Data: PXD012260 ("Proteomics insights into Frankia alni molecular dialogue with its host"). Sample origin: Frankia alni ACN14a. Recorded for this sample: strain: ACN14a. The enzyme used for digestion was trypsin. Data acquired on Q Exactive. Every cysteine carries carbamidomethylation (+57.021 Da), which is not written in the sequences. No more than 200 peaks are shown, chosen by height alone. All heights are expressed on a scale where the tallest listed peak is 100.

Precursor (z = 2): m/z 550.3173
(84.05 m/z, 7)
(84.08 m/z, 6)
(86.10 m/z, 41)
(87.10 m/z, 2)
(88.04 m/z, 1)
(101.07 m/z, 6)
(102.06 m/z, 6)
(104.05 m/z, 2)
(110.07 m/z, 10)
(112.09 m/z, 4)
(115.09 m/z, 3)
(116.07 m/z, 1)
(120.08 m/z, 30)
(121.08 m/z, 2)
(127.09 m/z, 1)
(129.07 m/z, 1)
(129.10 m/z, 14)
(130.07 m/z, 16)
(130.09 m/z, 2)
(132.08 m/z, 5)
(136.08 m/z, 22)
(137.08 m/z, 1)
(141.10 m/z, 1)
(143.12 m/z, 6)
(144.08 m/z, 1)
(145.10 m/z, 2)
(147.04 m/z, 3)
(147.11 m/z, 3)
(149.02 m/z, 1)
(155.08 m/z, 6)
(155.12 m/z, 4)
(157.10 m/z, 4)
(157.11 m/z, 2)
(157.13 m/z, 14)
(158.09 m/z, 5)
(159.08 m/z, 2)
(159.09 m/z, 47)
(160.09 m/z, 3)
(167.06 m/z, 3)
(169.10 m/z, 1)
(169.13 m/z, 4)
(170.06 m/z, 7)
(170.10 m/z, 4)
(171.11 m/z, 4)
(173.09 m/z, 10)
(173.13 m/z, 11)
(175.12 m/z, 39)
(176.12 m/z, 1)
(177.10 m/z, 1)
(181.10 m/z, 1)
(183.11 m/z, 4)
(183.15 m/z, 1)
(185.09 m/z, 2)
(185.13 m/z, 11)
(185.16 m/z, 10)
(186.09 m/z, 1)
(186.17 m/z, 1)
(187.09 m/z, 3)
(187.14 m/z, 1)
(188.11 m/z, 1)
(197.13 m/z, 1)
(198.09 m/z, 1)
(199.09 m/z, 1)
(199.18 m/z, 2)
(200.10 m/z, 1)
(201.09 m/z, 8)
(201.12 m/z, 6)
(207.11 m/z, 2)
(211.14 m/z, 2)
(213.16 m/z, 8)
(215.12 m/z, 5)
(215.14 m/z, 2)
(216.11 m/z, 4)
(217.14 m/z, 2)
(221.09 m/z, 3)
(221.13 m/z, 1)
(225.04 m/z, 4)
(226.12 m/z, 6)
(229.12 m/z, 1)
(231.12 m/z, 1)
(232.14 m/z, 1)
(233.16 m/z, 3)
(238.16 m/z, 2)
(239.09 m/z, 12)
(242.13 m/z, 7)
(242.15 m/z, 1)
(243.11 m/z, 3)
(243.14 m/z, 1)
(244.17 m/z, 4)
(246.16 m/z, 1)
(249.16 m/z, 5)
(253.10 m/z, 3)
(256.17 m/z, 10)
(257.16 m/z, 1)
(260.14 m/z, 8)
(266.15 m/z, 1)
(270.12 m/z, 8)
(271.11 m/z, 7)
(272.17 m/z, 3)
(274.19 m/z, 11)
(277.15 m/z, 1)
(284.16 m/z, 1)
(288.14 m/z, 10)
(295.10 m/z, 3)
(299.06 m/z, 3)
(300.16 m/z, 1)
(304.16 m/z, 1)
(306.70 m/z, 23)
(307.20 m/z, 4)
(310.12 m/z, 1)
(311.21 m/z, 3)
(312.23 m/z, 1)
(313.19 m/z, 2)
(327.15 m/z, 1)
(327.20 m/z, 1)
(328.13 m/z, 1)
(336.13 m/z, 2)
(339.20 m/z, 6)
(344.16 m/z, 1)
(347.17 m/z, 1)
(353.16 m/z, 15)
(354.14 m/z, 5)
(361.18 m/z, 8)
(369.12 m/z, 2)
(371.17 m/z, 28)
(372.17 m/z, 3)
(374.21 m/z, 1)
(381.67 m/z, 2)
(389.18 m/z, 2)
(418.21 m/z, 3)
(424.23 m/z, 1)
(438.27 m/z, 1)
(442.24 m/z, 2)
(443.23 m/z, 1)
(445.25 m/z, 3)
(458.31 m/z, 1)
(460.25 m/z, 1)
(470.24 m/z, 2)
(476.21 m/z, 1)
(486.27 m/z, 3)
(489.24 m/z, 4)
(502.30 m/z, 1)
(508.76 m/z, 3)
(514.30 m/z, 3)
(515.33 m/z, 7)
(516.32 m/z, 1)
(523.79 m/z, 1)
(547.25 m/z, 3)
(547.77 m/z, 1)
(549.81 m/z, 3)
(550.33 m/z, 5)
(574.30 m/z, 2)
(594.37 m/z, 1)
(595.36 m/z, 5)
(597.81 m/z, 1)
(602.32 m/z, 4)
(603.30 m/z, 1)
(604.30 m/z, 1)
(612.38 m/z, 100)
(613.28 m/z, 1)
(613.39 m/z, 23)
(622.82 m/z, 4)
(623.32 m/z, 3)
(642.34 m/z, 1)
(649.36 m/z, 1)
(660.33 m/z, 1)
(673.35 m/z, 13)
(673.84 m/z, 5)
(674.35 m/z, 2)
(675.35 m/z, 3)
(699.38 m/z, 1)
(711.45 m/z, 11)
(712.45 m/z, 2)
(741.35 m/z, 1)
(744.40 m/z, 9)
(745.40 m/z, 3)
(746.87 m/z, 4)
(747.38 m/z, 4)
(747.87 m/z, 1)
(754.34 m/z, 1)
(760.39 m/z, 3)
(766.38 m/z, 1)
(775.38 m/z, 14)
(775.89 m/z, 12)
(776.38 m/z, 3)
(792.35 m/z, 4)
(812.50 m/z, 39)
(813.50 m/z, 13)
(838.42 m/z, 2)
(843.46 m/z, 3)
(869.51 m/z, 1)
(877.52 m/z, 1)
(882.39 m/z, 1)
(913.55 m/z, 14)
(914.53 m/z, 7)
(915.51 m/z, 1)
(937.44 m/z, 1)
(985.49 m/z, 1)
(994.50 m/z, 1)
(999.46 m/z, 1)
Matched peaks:
* 86.10 = imm. L/I
* 87.10 = imm. L/I iso1
* 101.07 = internal GA-28
* 112.09 = imm. R-17
* 127.09 = internal PG-28
* 129.07 = internal GA
* 155.08 = internal PG
* 157.11 = y1-18
* 158.09 = y1-17
* 159.09 = imm. W
* 160.09 = imm. W iso1
* 169.13 = internal VP-28
* 173.13 = internal TV-28
* 175.12 = y1
* 176.12 = y1 iso1
* 183.11 = internal TV-18
* 185.16 = internal IV-28
* 186.17 = internal IV-28 iso1
* 197.13 = internal VP
* 201.12 = internal TV
* 213.16 = internal IV
* 226.12 = internal PGA
* 242.15 = internal GAI
* 257.16 = y2-17
* 260.14 = a2
* 270.12 = b2-18
* 274.19 = y2
* 288.14 = b2
* 306.70 = y6^2
* 307.20 = y6^2 iso1
* 339.20 = internal PGAI
* 361.18 = a3
* 371.17 = b3-18
* 438.27 = internal PGAIV
* 458.31 = y4
* 470.24 = b4-18
* 515.33 = y5
* 595.36 = y6-17
* 612.38 = y6
* 613.39 = y6 iso1
* 711.45 = y7
* 812.50 = y8
* 813.50 = y8 iso1
* 913.55 = y9
Leading candidate: WTTVPGAIVR - 99%
Modifications: none
Theoretical neutral mass: 1098.6186 Da
Bond coverage: 8 of 9
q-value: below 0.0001
Measured neutral mass: 1098.620 Da
Order taken from the database: A7-I8
Likely interfering peptide: ALAVAALAAGDR [z=2] - b2 185.13, b3 256.17, y3 347.17, y4 418.21, y5 489.24, y8 744.40, y9 843.46